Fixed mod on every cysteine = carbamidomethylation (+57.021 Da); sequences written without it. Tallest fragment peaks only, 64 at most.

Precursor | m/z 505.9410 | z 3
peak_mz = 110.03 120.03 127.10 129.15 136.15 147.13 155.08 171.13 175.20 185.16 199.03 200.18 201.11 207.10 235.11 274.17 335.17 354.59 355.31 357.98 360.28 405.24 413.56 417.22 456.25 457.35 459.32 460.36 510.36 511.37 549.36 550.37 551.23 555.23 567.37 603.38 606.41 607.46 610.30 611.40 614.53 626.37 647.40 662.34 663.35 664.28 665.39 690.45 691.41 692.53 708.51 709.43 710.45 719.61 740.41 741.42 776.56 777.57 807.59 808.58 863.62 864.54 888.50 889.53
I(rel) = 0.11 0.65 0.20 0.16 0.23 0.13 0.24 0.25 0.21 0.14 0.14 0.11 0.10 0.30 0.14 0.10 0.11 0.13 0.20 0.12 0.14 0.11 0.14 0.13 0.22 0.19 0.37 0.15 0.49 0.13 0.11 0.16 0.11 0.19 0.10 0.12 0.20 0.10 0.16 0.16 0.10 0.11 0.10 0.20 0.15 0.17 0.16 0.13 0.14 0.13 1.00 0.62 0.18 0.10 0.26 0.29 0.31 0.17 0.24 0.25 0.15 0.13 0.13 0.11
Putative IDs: {"GPPTWAVVPTPTHR": "99%"}
Mods: none
Chemical formula: C70H106N20O18
Theoretical neutral mass: 1514.7994 Da
Matched intensity: 29%
Bonds covered: 8 of 13
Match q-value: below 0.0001
From protein: Uncharacterized protein (TGME49_225690, S8G5U5)
Residues: 1771-1784
Measured neutral mass: 1514.801 Da
Identified fragments: 110.03 [imm. H], 155.08 [b2], 175.20 [y1], 207.10 [y3++], 335.17 [b4-H2O], 510.36 [y4], 511.37 [y4 M+1], 610.30 [b6], 611.40 [y5], 690.45 [y6-H2O], 691.41 [y6-NH3 or b7-H2O], 708.51 [y6], 807.59 [y7], 808.58 [b8]

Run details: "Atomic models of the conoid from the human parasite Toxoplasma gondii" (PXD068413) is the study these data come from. Origin (species): Toxoplasma gondii. The proteins were cleaved with trypsin. Which instrument? Orbitrap Eclipse. The fragment scans are low resolution (about ±0.5 m/z).